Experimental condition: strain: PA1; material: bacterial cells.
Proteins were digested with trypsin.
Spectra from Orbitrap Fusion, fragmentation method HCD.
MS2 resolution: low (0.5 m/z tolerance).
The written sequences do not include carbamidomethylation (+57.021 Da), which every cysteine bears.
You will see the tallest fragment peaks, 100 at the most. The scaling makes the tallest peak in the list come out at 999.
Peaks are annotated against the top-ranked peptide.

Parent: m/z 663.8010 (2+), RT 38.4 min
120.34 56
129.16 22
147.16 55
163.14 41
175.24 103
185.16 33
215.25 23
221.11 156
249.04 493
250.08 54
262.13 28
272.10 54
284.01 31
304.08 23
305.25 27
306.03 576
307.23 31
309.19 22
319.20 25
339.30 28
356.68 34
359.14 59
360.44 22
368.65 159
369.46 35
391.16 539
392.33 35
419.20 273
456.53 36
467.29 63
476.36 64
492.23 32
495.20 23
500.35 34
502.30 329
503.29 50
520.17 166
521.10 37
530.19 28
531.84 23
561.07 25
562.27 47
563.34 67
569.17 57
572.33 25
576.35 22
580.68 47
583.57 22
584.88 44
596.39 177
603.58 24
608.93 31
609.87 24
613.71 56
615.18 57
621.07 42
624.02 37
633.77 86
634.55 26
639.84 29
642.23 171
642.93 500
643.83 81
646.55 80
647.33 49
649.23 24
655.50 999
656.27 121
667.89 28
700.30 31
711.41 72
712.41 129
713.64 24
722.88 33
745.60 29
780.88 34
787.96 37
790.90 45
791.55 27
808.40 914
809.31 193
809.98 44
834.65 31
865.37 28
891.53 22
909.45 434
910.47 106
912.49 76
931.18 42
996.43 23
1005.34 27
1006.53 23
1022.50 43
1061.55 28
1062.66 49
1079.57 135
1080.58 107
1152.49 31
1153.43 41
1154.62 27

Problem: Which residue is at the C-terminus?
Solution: It is arginine (R).

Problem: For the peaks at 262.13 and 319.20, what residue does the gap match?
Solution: Spacing 57.07 -> glycine (G), residue mass 57.02.

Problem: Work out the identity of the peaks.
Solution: [(175.24, "y1 +R"), (262.13, "y2 +S"), (319.20, "y3 +G"), (368.65, "y7++"), (1022.50, "y11"), (1079.57, "y12 +G"), (305.25, "b3 +[+43.0058]-FGG"), (419.20, "b5 +GG"), (1152.49, "b13"), (1061.55, "y12-H2O"), (163.14, "a1"), (391.16, "a5"), (1080.58, "y12 iso1")]

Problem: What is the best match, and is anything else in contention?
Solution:
* [+43.0058]-FGGGGGDRFGGGSR: high

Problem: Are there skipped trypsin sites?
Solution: 1 (after R8).